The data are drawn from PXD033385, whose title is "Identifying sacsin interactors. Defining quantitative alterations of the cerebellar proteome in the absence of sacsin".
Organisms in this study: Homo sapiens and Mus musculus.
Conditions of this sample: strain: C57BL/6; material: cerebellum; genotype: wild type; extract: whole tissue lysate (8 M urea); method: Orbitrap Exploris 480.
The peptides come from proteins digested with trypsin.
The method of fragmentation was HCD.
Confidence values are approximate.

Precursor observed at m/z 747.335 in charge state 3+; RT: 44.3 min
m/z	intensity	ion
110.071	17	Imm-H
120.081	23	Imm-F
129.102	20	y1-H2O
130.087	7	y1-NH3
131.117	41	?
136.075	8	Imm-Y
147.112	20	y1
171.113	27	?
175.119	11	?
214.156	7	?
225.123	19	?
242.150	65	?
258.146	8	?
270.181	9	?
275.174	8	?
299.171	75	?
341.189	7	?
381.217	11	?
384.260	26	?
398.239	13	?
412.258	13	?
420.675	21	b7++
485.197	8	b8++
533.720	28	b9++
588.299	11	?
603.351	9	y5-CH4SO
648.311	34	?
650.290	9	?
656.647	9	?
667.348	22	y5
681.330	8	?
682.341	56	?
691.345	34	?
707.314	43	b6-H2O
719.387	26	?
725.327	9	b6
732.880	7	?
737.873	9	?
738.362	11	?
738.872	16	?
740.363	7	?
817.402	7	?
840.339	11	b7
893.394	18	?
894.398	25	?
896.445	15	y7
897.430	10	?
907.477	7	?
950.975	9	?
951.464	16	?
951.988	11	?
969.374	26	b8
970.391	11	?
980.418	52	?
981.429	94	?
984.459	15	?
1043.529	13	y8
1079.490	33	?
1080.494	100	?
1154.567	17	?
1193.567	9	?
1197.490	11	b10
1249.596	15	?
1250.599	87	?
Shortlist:
  RGHNEMDEPMFTQPLM(ox)YK: probable, 90%
Monoisotopic mass: 2238.9860 Da
Explained intensity: 22%
Order not shown by the fragments: R1-M6, T12-Q13, P14-Y17